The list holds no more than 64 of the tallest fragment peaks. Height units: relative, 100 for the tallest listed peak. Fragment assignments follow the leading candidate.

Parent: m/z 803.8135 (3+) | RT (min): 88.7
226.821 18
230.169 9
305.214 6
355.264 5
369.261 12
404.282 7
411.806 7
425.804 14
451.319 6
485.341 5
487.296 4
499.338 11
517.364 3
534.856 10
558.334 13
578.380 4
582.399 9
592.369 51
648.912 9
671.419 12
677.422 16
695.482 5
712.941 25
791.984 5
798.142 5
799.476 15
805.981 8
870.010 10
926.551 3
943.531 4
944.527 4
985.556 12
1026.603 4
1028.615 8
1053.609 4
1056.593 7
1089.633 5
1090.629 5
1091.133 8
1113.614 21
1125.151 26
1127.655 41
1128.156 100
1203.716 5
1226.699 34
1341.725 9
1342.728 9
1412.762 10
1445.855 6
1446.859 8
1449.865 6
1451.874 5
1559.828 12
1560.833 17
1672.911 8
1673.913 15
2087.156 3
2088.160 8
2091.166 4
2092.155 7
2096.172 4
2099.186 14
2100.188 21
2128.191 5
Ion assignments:
mz,ion
487.296,y4
558.334,y5
671.419,y6
799.476,y7
985.556,y8
1056.593,y9
1113.614,y10
1226.699,y11
1341.725,y12
1412.762,y13
1559.828,y14
1672.911,y15
369.261,b1++
425.804,b2++
499.338,b3++
534.856,b4++
592.369,b5++
648.912,b6++
677.422,b7++
712.941,b8++
805.981,b9++
870.010,b10++
926.551,b11++
798.142,precursor-NH3+++
305.214,cleaved tag
1342.728,y12 isotope
1560.833,y14 isotope
Best match: (+304.21)-K(+304.21)IFADLGAWQIAQLAR
ID confidence: very high, 99%
Calculated mass: 2408.4189 Da | Intensity explained: 47% | Bond coverage: 12 of 15 | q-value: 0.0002 | Precursor neutral mass: 2408.419 Da

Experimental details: Proteolysis: trypsin. The data come from Orbitrap Fusion Lumos.